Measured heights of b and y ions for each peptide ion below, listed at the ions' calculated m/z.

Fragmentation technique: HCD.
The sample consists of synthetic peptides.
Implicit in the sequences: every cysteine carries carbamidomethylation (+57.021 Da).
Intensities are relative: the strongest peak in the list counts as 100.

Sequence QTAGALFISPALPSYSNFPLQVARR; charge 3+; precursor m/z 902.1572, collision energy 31
mass 175.12 | rel_int 12 | label y1+
mass 230.11 | rel_int 19 | label b2+
mass 301.15 | rel_int 12 | label b3+
mass 358.17 | rel_int 5 | label b4+
mass 402.26 | rel_int 1 | label y3+
mass 429.21 | rel_int 7 | label b5+
mass 542.29 | rel_int 7 | label b6+
mass 594.34 | rel_int 2 | label y10++
mass 675.87 | rel_int 2 | label y11++
mass 689.36 | rel_int 4 | label b7+
mass 767.91 | rel_int 24 | label y13++
mass 824.45 | rel_int 5 | label y14++
mass 839.52 | rel_int 3 | label y7+
mass 859.97 | rel_int 5 | label y15++
mass 908.50 | rel_int 68 | label y16++
mass 952.01 | rel_int 98 | label y17++
mass 986.59 | rel_int 2 | label y8+
mass 1008.55 | rel_int 78 | label y18++
mass 1057.57 | rel_int 1 | label b11+
mass 1082.09 | rel_int 100 | label y19++
mass 1100.63 | rel_int 2 | label y9+
mass 1138.63 | rel_int 55 | label y20++
mass 1170.65 | rel_int 3 | label b12+
mass 1174.15 | rel_int 9 | label y21++
mass 1202.66 | rel_int 31 | label y22++
mass 1238.18 | rel_int 30 | label y23++
mass 1288.70 | rel_int 4 | label y24++
mass 1517.80 | rel_int 11 | label b15+
mass 1534.81 | rel_int 6 | label y13+

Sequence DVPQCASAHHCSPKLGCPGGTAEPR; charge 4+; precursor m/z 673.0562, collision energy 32
mass 175.12 | rel_int 4 | label y1+
mass 215.10 | rel_int 25 | label b2+
mass 272.17 | rel_int 96 | label y2+
mass 287.15 | rel_int 1 | label y5++
mass 312.16 | rel_int 1 | label b3+
mass 392.70 | rel_int 58 | label y8++
mass 401.21 | rel_int 4 | label y3+
mass 472.25 | rel_int 10 | label y4+
mass 472.72 | rel_int 7 | label y9++
mass 573.30 | rel_int 7 | label y5+
mass 575.27 | rel_int 20 | label y16+++
mass 620.96 | rel_int 4 | label y17+++
mass 621.82 | rel_int 1 | label y12++
mass 630.32 | rel_int 17 | label y6+
mass 635.94 | rel_int 1 | label b17+++
mass 644.64 | rel_int 1 | label y18+++
mass 670.34 | rel_int 15 | label y13++
mass 673.65 | rel_int 5 | label y19+++
mass 687.34 | rel_int 23 | label y7+
mass 697.33 | rel_int 14 | label y20+++
mass 713.86 | rel_int 8 | label y14++
mass 750.67 | rel_int 50 | label y21+++
mass 784.39 | rel_int 77 | label y8+
mass 788.34 | rel_int 20 | label b14++
mass 793.36 | rel_int 19 | label y22+++
mass 793.87 | rel_int 18 | label y15++
mass 825.71 | rel_int 100 | label y23+++
mass 829.35 | rel_int 1 | label b8+
mass 862.40 | rel_int 15 | label y16++
mass 930.93 | rel_int 6 | label y17++
mass 944.43 | rel_int 6 | label y9+
mass 966.45 | rel_int 3 | label y18++
mass 1001.45 | rel_int 17 | label y10+
mass 1009.97 | rel_int 6 | label y19++
mass 1045.49 | rel_int 6 | label y20++
mass 1103.47 | rel_int 6 | label b10+
mass 1114.53 | rel_int 7 | label y11+
mass 1125.50 | rel_int 13 | label y21++
mass 1339.68 | rel_int 2 | label y13+
mass 1426.71 | rel_int 1 | label y14+

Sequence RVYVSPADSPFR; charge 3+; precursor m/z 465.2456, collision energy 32
mass 175.12 | rel_int 22 | label y1+
mass 210.12 | rel_int 8 | label y3++
mass 253.64 | rel_int 2 | label y4++
mass 256.18 | rel_int 7 | label b2+
mass 303.17 | rel_int 5 | label b5++
mass 322.19 | rel_int 7 | label y2+
mass 387.22 | rel_int 1 | label b7++
mass 395.20 | rel_int 32 | label y7++
mass 419.24 | rel_int 87 | label y3+
mass 438.71 | rel_int 2 | label y8++
mass 506.27 | rel_int 91 | label y4+
mass 518.31 | rel_int 68 | label b4+
mass 605.34 | rel_int 100 | label b5+
mass 621.30 | rel_int 83 | label y5+
mass 692.34 | rel_int 57 | label y6+
mass 773.43 | rel_int 5 | label b7+
mass 789.39 | rel_int 41 | label y7+
mass 876.42 | rel_int 4 | label y8+
mass 888.46 | rel_int 7 | label b8+
mass 975.49 | rel_int 1 | label y9+

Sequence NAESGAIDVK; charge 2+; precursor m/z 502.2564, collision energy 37
mass 147.11 | rel_int 50 | label y1+
mass 186.09 | rel_int 64 | label b2+
mass 246.18 | rel_int 100 | label y2+
mass 315.13 | rel_int 27 | label b3+
mass 361.21 | rel_int 53 | label y3+
mass 474.29 | rel_int 25 | label y4+
mass 530.22 | rel_int 1 | label b6+
mass 545.33 | rel_int 12 | label y5+
mass 602.35 | rel_int 33 | label y6+
mass 689.38 | rel_int 71 | label y7+
mass 818.43 | rel_int 33 | label y8+
mass 889.46 | rel_int 7 | label y9+

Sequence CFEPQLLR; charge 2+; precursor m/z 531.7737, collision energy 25
mass 175.12 | rel_int 5 | label y1+
mass 288.20 | rel_int 6 | label y2+
mass 308.11 | rel_int 35 | label b2+
mass 313.70 | rel_int 10 | label y5++
mass 378.22 | rel_int 1 | label y6++
mass 401.29 | rel_int 4 | label y3+
mass 437.15 | rel_int 39 | label b3+
mass 529.35 | rel_int 3 | label y4+
mass 626.40 | rel_int 100 | label y5+
mass 662.26 | rel_int 1 | label b5+
mass 755.44 | rel_int 52 | label y6+
mass 775.34 | rel_int 2 | label b6+
mass 888.43 | rel_int 2 | label b7+
mass 902.51 | rel_int 7 | label y7+

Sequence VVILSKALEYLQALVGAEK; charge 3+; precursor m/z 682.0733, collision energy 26
mass 147.11 | rel_int 12 | label y1+
mass 199.14 | rel_int 33 | label b2+
mass 276.16 | rel_int 4 | label y2+
mass 312.23 | rel_int 19 | label b3+
mass 347.19 | rel_int 6 | label y3+
mass 404.21 | rel_int 17 | label y4+
mass 477.31 | rel_int 5 | label b9++
mass 503.28 | rel_int 17 | label y5+
mass 546.31 | rel_int 7 | label y10++
mass 558.84 | rel_int 17 | label b10++
mass 616.37 | rel_int 30 | label y6+
mass 679.41 | rel_int 5 | label b12++
mass 687.40 | rel_int 48 | label y7+
mass 711.48 | rel_int 4 | label b7+
mass 714.93 | rel_int 15 | label b13++
mass 766.94 | rel_int 7 | label y14++
mass 810.45 | rel_int 20 | label y15++
mass 815.46 | rel_int 50 | label y8+
mass 867.00 | rel_int 32 | label y16++
mass 923.54 | rel_int 100 | label y17++
mass 928.55 | rel_int 12 | label y9+
mass 953.60 | rel_int 21 | label b9+
mass 973.07 | rel_int 6 | label y18++
mass 1091.61 | rel_int 8 | label y10+
mass 1116.67 | rel_int 37 | label b10+
mass 1229.75 | rel_int 8 | label b11+

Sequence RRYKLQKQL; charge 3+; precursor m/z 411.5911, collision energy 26
mass 132.10 | rel_int 12 | label y1+
mass 260.16 | rel_int 4 | label y2+
mass 359.23 | rel_int 3 | label b5++
mass 423.26 | rel_int 11 | label b6++
mass 487.31 | rel_int 100 | label b7++
mass 551.34 | rel_int 34 | label b8++

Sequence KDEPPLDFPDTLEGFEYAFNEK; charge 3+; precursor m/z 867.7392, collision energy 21
mass 276.16 | rel_int 12 | label y2+
mass 373.17 | rel_int 30 | label b3+
mass 390.20 | rel_int 45 | label y3+
mass 537.27 | rel_int 50 | label y4+
mass 608.30 | rel_int 42 | label y5+
mass 617.27 | rel_int 15 | label y10++
mass 628.30 | rel_int 38 | label b11++
mass 684.84 | rel_int 37 | label b12++
mass 724.34 | rel_int 10 | label y12++
mass 749.36 | rel_int 77 | label b13++
mass 771.37 | rel_int 74 | label y6+
mass 777.87 | rel_int 58 | label b14++
mass 795.39 | rel_int 43 | label b7+
mass 830.38 | rel_int 54 | label y14++
mass 851.40 | rel_int 64 | label b15++
mass 900.41 | rel_int 68 | label y7+
mass 903.91 | rel_int 20 | label y15++
mass 915.93 | rel_int 51 | label b16++
mass 942.46 | rel_int 65 | label b8+
mass 997.46 | rel_int 30 | label b17++
mass 1032.98 | rel_int 32 | label b18++
mass 1047.48 | rel_int 34 | label y8+
mass 1104.50 | rel_int 100 | label y9+
mass 1106.51 | rel_int 35 | label b19++
mass 1233.54 | rel_int 56 | label y10+
mass 1255.58 | rel_int 27 | label b11+
mass 1368.67 | rel_int 18 | label b12+

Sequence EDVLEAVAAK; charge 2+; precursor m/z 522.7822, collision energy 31
mass 147.11 | rel_int 15 | label y1+
mass 218.15 | rel_int 11 | label y2+
mass 245.08 | rel_int 45 | label b2+
mass 289.19 | rel_int 25 | label y3+
mass 344.15 | rel_int 15 | label b3+
mass 351.21 | rel_int 10 | label y7++
mass 388.26 | rel_int 14 | label y4+
mass 400.75 | rel_int 4 | label y8++
mass 457.23 | rel_int 3 | label b4+
mass 459.29 | rel_int 50 | label y5+
mass 588.34 | rel_int 100 | label y6+
mass 701.42 | rel_int 80 | label y7+
mass 800.49 | rel_int 23 | label y8+
mass 915.51 | rel_int 6 | label y9+

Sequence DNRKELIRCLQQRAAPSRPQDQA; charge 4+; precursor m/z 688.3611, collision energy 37
mass 218.11 | rel_int 15 | label y2+
mass 386.18 | rel_int 30 | label b3+
mass 513.30 | rel_int 14 | label b8++
mass 558.25 | rel_int 36 | label y5+
mass 570.98 | rel_int 58 | label b13+++
mass 593.31 | rel_int 20 | label b9++
mass 618.34 | rel_int 31 | label b15+++
mass 643.32 | rel_int 41 | label b5+
mass 679.70 | rel_int 34 | label b17+++
mass 703.38 | rel_int 100 | label y18+++
mass 713.88 | rel_int 31 | label b11++
mass 746.39 | rel_int 39 | label y19+++
mass 756.40 | rel_int 23 | label b6+
mass 764.08 | rel_int 20 | label b19+++
mass 783.41 | rel_int 28 | label y14++
mass 789.09 | rel_int 76 | label y20+++
mass 863.43 | rel_int 65 | label y15++
mass 898.44 | rel_int 61 | label y8+
mass 969.47 | rel_int 34 | label y9+
mass 1040.51 | rel_int 34 | label y10+

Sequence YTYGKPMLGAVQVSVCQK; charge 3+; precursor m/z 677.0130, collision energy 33
mass 147.11 | rel_int 18 | label y1+
mass 265.12 | rel_int 40 | label b2+
mass 275.17 | rel_int 14 | label y2+
mass 428.18 | rel_int 3 | label b3+
mass 435.20 | rel_int 54 | label y3+
mass 506.25 | rel_int 5 | label b9++
mass 534.27 | rel_int 28 | label y4+
mass 613.30 | rel_int 4 | label b5+
mass 621.30 | rel_int 100 | label y5+
mass 720.37 | rel_int 69 | label y6+
mass 848.43 | rel_int 45 | label y7+
mass 954.48 | rel_int 5 | label b8+
mass 1011.50 | rel_int 11 | label b9+
mass 1075.56 | rel_int 12 | label y10+
mass 1082.53 | rel_int 47 | label b10+
mass 1181.60 | rel_int 23 | label b11+
mass 1416.73 | rel_int 14 | label y13+